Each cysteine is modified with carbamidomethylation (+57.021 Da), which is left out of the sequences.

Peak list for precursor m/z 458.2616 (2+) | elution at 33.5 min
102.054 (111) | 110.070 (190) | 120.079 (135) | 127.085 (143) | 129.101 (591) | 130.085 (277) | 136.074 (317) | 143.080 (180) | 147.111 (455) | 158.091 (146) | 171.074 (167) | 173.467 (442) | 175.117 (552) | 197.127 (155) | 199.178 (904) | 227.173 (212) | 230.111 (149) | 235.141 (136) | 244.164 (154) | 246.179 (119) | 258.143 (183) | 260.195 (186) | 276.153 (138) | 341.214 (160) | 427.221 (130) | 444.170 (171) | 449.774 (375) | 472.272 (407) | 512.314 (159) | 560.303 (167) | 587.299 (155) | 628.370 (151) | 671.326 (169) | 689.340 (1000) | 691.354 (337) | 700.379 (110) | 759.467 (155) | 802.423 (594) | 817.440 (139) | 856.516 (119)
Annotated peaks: 147.111 = y1 +K, 246.179 = y2 +V, 560.303 = y5 +ENA, 689.340 = y6 +E, 802.423 = y7 +L, 227.173 = b2 +IL, 129.101 = y1-H2O, 130.085 = y1-NH3, 671.326 = y6-H2O, 199.178 = a2, 444.170 = internal EENA, 102.054 = imm. E
Putative peptide: ILEENAVK - 99%
Calculated monoisotopic mass: 914.5073 Da
Matched intensity: 45%
Backbone bonds with an ion: 5 of 7
Measured neutral mass: 914.509 Da

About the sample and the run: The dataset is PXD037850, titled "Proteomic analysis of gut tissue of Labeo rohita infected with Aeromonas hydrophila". The sample comes from Labeo rohita. Proteomic comparison of intestine tissue of Labeo rohita (rohu) infected with Aeromonas hydrophila versus PBS-injected controls, sampled 48 hours after challenge. Label-free discovery proteomics on four pooled samples per group, with targeted SRM validation. Sample conditions: material: intestine tissue; treatment: vehicle (PBS injection); time: 48 hours post infection. Digestion of the proteins employed trypsin. The peptide ions were fragmented by HCD; the mass spectrometer was Orbitrap Fusion.